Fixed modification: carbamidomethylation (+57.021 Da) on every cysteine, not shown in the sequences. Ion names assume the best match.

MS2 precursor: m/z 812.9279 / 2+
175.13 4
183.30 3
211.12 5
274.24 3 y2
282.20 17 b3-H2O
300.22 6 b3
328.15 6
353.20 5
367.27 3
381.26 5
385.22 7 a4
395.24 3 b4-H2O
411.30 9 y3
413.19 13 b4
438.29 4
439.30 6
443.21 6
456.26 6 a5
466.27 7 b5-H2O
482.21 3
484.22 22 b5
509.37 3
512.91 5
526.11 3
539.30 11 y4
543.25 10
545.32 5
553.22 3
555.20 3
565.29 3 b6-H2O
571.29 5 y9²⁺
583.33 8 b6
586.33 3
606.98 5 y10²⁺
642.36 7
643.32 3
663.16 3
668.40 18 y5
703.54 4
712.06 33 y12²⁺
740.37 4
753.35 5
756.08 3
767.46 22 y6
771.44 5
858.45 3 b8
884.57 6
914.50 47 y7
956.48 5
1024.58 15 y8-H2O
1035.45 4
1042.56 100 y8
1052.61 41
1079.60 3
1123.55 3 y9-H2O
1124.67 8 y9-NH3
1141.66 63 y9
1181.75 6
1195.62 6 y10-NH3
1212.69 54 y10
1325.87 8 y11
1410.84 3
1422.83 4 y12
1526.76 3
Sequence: DSPLAVQFVEQHVR
Match probability: 99%
Modified residues: none; Formula: C72H113N21O22; Intensity explained: 73%; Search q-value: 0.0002; Stretches of unproven order: D1-S2, V13-R14

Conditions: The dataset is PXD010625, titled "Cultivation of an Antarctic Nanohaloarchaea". Protease: trypsin. Data were collected on Orbitrap Fusion Lumos. Fragment masses are of low resolution, good to about 0.5 m/z.